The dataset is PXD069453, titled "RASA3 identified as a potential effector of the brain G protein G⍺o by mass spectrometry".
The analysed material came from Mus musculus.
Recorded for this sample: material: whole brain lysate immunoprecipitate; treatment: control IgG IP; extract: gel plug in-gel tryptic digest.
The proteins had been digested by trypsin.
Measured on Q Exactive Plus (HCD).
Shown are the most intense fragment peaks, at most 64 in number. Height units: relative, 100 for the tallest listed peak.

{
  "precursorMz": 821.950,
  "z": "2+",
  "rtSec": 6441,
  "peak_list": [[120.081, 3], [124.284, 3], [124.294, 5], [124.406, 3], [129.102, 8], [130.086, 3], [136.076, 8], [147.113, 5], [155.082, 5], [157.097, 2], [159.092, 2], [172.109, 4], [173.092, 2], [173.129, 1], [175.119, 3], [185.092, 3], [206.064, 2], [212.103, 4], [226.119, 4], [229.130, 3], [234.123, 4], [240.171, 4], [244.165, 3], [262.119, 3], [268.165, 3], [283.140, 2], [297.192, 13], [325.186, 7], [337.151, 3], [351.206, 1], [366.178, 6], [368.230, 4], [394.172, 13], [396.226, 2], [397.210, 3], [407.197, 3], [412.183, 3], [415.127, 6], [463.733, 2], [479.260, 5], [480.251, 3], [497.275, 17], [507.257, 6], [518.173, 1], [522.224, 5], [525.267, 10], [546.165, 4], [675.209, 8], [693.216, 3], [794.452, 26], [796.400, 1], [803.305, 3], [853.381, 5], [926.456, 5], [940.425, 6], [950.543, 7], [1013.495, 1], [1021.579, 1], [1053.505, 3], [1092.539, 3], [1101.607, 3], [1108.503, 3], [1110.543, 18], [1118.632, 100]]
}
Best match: EAGPGIPAGVPSLPQPR (confidence 0.90)
Monoisotopic mass: 1641.8839 Da
Matched intensity: 58%
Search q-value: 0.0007
Species: Mus musculus
Observed mass: 1641.885 Da
Fragment matches:
129.102,internal-GV-CO
155.082,internal-GP
157.097,internal-GV
173.092,a2
175.119,y1
185.092,internal-PS
212.103,internal-GPG
226.119,internal-PQ
268.165,internal-PGI
283.140,internal-AGPG
325.186,internal-GPGI
337.151,b4-H2O
394.172,b5-H2O
412.183,b5
480.251,y4-NH3
497.275,a6
507.257,b6-H2O
525.267,b6
794.452,y7
950.543,y9
1021.579,y10
1101.607,y11-NH3
1118.632,y11